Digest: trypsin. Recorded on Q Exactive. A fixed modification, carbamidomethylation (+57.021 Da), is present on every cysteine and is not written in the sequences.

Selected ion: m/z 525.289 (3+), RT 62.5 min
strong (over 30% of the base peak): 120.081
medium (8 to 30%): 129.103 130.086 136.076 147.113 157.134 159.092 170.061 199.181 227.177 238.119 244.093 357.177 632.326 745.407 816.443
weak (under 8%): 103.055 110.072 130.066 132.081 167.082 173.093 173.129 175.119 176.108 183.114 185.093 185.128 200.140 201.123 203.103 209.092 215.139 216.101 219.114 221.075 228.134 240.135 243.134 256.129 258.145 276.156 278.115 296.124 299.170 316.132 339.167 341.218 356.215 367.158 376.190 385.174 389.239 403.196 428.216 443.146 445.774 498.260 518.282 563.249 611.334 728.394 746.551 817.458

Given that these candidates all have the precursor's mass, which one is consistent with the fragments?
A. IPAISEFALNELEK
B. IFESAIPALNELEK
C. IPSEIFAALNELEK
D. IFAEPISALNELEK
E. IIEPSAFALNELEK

Option E. The b and y ions that match come to 8 for A, 7 for B, 7 for C, 7 for D and 10 for E.

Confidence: very high
Peak labels:
  120.081 imm F
  129.103 y1-18
  130.066 y2-17^2+
  130.086 y1-17
  147.113 y1
  157.134 internal-AL-28
  167.082 internal-PS-18
  185.093 internal-PS
  185.128 internal-AL
  199.181 a2
  200.140 internal-LN-28
  215.139 internal-IE-28
  219.114 internal-AF
  227.177 b2
  228.134 internal-LN
  238.119 internal-PSA-18
  243.134 internal-IE
  244.093 internal-NE
  256.129 internal-PSA
  258.145 y2-18
  276.156 y2
  299.170 internal-ALN
  339.167 internal-LNE-18
  356.215 b3
  357.177 internal-LNE
  385.174 internal-EPSA
  389.239 y3
  403.196 internal-PSAF
  428.216 internal-ALNE
  518.282 y4
  611.334 b6
  632.326 y5
  728.394 y6-17
  745.407 y6
  816.443 y7